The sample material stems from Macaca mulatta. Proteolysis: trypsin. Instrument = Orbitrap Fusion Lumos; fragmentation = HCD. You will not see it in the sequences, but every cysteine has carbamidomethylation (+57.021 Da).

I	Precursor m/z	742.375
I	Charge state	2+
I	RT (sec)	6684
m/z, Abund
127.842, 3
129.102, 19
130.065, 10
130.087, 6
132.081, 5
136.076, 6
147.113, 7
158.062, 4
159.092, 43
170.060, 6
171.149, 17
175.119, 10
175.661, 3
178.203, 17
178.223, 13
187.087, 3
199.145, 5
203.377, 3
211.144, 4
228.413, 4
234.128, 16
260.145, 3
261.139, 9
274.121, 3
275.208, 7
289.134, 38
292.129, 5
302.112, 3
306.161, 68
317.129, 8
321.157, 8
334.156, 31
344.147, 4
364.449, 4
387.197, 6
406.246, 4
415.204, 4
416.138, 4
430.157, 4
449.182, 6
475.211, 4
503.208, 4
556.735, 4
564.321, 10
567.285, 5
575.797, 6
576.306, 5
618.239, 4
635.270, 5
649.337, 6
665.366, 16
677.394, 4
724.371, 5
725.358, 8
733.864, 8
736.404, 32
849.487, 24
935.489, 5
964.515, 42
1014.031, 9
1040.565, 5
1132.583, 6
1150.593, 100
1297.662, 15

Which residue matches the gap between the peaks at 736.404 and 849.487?
Subtraction gives 113.083, which matches the residue mass of leucine or isoleucine (L/I) (113.084).

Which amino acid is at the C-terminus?
The residue is lysine (K).

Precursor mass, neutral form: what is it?
It comes to 1482.735 Da, via (m/z − 1.00728) × 2.

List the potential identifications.
WFWDLATGTMKK (very high)

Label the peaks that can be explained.
1150.59	y10
306.16	a2
159.09	imm W
964.52	y9
736.40	y7
334.16	b2
849.49	y8
129.10	y1-H2O
665.37	y6
1297.66	y11
564.32	y5
733.86	prec-NH3++
147.11	y1
275.21	y2
575.80	y10++
649.34	y11++
130.09	y1-NH3
449.18	internal-FWD
1132.58	y10-H2O
567.29	y10-NH3++
406.25	y3
274.12	internal-WD-CO
260.15	internal-MK
302.11	internal-WD

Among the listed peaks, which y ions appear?
y1, y2, y3, y5, y6, y7, y8, y9, y10 and y11.

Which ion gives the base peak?
Assignment for m/z 1150.593: y10, i.e. the last 10 residues (WDLATGTMKK), charge 1+.